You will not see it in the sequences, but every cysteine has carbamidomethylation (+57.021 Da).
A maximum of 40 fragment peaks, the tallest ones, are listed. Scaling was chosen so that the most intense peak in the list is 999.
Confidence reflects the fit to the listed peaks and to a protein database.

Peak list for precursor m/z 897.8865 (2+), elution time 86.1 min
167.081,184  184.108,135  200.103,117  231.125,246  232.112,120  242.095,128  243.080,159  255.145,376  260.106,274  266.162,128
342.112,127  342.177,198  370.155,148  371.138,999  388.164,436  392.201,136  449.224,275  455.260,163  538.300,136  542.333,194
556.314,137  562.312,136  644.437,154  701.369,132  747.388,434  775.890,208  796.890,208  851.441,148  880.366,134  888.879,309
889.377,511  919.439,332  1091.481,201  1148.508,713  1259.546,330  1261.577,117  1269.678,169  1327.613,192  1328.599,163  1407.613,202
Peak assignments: {"371.138": "b3-NH3", "1148.508": "y13", "889.377": "p-NH3++", "388.164": "b3", "747.388": "y8", "255.145": "y2", "919.439": "y10", "1259.546": "y14-NH3", "888.879": "p-H2O++", "449.224": "y4", "260.106": "b2", "1407.613": "y15", "1091.481": "y12", "243.080": "b2-NH3", "370.155": "b3-H2O", "562.312": "y5", "392.201": "y3", "242.095": "b2-H2O", "232.112": "a2"}
Possible sequences:
  QMQMQGGDGDGGALGHHV (0.99)
Modifications: none
Molecular formula: C71H111N25O26S2
Theoretical neutral mass: 1793.7574 Da
Intensity explained: 65%
Cleavages seen: 10 of 17
From protein: Septin-2 (SEPTIN2, Q15019)
Protein's organism: Homo sapiens
Neutral mass: 1793.758 Da
Stretches of unproven order: Q1-M2, M4-Q5, G7-D8, G9-D10, G11-A13, H17-V18

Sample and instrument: This one is from Homo sapiens. Recorded for this sample: material: peripheral blood mononuclear cell nuclear extract; treatment: none (nuclear proteome); extract: nuclear extract, FASP digest; method: label-free, SAX fractionation; fraction: SAX pH 11. The data were collected using HCD fragmentation.